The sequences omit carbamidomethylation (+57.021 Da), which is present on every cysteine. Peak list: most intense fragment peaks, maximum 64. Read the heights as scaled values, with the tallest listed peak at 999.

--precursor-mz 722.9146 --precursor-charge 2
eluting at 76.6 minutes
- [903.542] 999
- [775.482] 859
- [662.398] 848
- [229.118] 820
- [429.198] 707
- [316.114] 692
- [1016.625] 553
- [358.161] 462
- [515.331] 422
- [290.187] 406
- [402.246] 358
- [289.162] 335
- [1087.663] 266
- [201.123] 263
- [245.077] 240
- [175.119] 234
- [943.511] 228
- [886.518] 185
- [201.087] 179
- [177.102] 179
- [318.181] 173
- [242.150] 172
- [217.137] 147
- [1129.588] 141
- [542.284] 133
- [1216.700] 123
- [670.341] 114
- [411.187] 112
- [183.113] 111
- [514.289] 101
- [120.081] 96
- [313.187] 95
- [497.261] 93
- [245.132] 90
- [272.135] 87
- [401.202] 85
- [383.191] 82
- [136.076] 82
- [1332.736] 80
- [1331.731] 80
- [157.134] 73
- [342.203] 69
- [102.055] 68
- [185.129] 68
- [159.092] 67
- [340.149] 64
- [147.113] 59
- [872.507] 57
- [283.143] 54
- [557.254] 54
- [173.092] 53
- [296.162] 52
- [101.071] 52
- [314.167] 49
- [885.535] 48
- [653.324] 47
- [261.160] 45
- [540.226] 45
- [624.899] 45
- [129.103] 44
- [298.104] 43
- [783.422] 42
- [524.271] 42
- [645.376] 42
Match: LDEALQLFLLNR
Assignment confidence: 99%
Modifications: none; Molecular formula: C66H109N17O19; Monoisotopic mass: 1443.8086 Da; Explained intensity: 81%; Backbone bonds with an ion: 11 of 11; Protein's organism: Psylliodes chrysocephalus; Measured neutral mass: 1443.815 Da; Order not shown by the fragments: none
Identified fragments:
- [903.542] 999 "y7+"
- [775.482] 859 "y6+"
- [662.398] 848 "y5+"
- [229.118] 820 "b2+"
- [429.198] 707 "b4+"
- [316.114] 692 "DEA internal"
- [1016.625] 553 "y8+"
- [358.161] 462 "b3+"
- [515.331] 422 "y4+"
- [290.187] 406 "n/a"
- [402.246] 358 "y3+"
- [289.162] 335 "y2+"
- [1087.663] 266 "y9+"
- [201.123] 263 "a2+"
- [245.077] 240 "DE internal"
- [175.119] 234 "y1+"
- [943.511] 228 "n/a"
- [886.518] 185 "y7-NH3+"
- [201.087] 179 "EA internal"
- [177.102] 179 "n/a"
- [318.181] 173 "n/a"
- [242.150] 172 "LQ internal"
- [217.137] 147 "n/a"
- [1129.588] 141 "n/a"
- [542.284] 133 "b5+"
- [1216.700] 123 "y10+"
- [670.341] 114 "b6+"
- [411.187] 112 "b4-H2O+"
- [183.113] 111 "n/a"
- [514.289] 101 "a5+"
- [120.081] 96 "Imm-F"
- [313.187] 95 "ALQ internal"
- [497.261] 93 "n/a"
- [245.132] 90 "n/a"
- [272.135] 87 "y2-NH3+"
- [401.202] 85 "a4+"
- [383.191] 82 "n/a"
- [136.076] 82 "n/a"
- [1332.736] 80 "y11+ isotope"
- [1331.731] 80 "y11+"
- [157.134] 73 "AL-CO internal"
- [342.203] 69 "n/a"
- [102.055] 68 "Imm-E"
- [185.129] 68 "AL internal"
- [159.092] 67 "n/a"
- [340.149] 64 "b3-H2O+"
- [147.113] 59 "n/a"
- [872.507] 57 "n/a"
- [283.143] 54 "n/a"
- [557.254] 54 "n/a"
- [173.092] 53 "EA-CO internal"
- [296.162] 52 "n/a"
- [101.071] 52 "Imm-Q"
- [314.167] 49 "n/a"
- [885.535] 48 "n/a"
- [653.324] 47 "n/a"
- [261.160] 45 "LF internal"
- [540.226] 45 "n/a"
- [624.899] 45 "n/a"
- [129.103] 44 "n/a"
- [298.104] 43 "DEA-H2O internal"
- [783.422] 42 "b7+"
- [524.271] 42 "b5-H2O+"
- [645.376] 42 "y5-NH3+"

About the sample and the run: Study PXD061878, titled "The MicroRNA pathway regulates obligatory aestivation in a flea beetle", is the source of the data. Material from Psylliodes chrysocephalus was analysed. Conditions of this sample: material: whole body, adult females (pool of 4). The protease here was trypsin. Measured on Q Exactive (HCD).